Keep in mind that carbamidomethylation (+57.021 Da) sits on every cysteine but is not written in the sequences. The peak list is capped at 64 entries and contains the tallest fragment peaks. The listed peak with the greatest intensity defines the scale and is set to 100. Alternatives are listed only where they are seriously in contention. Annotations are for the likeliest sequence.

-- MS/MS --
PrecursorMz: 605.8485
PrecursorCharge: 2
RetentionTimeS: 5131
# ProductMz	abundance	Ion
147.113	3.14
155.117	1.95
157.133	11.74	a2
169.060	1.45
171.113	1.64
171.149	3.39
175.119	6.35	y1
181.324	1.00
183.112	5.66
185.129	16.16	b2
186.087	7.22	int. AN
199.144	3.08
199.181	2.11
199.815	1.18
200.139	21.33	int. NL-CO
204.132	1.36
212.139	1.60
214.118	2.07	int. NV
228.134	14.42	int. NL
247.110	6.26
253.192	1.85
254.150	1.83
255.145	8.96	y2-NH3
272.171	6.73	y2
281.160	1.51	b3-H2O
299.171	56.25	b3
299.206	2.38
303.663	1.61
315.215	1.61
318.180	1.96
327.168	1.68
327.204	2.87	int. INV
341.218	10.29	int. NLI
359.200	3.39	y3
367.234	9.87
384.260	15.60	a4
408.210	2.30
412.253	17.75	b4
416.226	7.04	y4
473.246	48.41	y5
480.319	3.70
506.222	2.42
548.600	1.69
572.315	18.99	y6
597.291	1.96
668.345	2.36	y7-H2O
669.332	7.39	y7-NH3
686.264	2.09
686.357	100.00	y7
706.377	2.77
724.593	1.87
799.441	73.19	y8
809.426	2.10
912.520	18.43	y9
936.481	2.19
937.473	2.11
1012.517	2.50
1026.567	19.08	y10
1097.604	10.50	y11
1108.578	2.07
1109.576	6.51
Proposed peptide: IANLINVGGSPR (50%); LANLINVGGSPR (50%)
The I/L forms fit the peaks equally well.
Neutral mass: 1209.682 Da

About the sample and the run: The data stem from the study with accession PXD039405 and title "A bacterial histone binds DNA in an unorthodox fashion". The sample: organism: Bdellovibrio bacteriovorus; material: cells; extract: whole cell extract; method: Q Exactive, HCD, 120 min gradient. The protease here was trypsin. Precursors were fragmented using HCD.